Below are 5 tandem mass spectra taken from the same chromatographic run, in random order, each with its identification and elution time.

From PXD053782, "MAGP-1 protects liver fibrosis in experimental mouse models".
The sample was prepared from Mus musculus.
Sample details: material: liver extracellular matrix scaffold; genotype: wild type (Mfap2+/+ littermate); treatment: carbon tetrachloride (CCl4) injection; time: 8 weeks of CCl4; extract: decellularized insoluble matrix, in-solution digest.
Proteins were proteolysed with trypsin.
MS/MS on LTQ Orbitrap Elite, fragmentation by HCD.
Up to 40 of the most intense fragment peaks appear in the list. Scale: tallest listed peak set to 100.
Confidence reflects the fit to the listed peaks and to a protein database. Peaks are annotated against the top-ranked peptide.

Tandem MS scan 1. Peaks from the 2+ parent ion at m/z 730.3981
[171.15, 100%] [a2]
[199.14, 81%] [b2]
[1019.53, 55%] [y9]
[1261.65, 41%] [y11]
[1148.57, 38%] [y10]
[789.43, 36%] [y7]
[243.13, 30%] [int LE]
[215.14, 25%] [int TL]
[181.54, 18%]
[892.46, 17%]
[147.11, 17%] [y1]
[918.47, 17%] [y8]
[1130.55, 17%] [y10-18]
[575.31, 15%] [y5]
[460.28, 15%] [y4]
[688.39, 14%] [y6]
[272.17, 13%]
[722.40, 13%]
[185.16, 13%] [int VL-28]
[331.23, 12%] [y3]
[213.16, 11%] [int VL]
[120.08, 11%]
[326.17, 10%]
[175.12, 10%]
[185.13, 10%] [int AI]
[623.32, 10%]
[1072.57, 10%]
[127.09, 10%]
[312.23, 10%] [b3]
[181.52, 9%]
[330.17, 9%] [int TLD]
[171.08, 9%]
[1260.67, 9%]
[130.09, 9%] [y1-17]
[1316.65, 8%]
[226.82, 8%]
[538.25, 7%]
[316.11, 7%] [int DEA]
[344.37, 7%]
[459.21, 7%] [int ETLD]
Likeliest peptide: VVLETETLDEAIK
Reliability: 99%
RT (min): 51.8

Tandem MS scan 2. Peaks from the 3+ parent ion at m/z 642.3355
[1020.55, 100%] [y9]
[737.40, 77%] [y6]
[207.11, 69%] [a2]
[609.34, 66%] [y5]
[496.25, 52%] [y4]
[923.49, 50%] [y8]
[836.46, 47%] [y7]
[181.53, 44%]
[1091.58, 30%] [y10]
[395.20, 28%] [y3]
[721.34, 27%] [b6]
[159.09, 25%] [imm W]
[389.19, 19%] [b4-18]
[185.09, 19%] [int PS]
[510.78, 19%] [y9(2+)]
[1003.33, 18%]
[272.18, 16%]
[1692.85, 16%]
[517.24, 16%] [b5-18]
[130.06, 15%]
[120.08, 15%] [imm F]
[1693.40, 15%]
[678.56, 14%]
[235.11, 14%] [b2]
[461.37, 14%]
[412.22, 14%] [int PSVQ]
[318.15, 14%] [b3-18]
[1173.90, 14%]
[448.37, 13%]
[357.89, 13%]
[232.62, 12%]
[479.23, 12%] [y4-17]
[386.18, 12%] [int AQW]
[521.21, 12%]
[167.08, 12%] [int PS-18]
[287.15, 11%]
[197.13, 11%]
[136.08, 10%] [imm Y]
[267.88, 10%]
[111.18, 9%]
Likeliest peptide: SFTAQWIAPSVQLTGYR
Reliability: 99%
RT (min): 70.5

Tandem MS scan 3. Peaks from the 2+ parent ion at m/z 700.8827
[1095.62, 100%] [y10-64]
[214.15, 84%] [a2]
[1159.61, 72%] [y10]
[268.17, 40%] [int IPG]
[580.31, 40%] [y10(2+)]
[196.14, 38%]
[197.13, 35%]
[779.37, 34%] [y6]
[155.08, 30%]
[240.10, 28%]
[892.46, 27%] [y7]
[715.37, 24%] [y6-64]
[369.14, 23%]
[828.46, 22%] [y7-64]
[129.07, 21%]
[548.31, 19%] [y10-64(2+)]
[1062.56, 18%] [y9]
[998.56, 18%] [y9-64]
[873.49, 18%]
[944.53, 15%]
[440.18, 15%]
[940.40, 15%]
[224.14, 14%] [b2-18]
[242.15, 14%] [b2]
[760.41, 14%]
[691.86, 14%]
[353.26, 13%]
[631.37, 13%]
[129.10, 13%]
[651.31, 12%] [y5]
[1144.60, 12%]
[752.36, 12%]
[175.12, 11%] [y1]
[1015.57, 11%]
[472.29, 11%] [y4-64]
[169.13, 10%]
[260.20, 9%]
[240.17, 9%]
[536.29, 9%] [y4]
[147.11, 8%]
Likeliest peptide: QIPGLIQN(deam)M(ox)TIR
Reliability: 98%
RT (min): 46.8

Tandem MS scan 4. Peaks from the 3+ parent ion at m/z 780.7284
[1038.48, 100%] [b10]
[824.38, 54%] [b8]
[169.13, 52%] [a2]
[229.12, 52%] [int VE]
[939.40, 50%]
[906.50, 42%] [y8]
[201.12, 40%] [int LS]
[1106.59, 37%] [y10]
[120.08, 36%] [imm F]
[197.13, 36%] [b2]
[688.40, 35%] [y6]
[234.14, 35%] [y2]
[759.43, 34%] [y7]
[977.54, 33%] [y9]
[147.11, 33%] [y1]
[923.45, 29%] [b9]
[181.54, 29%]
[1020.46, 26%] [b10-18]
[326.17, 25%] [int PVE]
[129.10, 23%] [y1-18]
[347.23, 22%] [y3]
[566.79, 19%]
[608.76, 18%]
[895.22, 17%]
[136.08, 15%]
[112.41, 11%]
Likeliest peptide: VPPTQEDGVDPVEAFAQNVLSK
Reliability: 99%
RT (min): 76.5

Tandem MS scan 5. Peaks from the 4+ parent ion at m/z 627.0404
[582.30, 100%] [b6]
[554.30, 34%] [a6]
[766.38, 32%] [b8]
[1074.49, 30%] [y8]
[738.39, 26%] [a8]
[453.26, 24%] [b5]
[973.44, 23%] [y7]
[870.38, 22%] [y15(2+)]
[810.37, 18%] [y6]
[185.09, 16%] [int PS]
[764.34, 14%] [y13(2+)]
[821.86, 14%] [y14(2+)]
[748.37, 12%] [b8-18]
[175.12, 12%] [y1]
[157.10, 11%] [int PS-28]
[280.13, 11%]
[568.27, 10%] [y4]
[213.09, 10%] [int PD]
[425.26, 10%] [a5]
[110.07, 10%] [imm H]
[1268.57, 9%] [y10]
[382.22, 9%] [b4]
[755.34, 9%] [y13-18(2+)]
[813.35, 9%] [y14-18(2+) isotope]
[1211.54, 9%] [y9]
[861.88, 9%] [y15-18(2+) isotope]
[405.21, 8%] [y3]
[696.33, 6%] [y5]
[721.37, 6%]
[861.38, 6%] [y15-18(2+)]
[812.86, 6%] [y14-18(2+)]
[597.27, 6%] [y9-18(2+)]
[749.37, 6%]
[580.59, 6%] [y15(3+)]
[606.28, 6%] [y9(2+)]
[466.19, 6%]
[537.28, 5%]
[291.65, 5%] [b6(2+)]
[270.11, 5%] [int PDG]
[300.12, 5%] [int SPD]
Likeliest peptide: RPGAAEPSPDGTTGHTYNQYTQ(deam)R
Reliability: 95%
RT (min): 21.2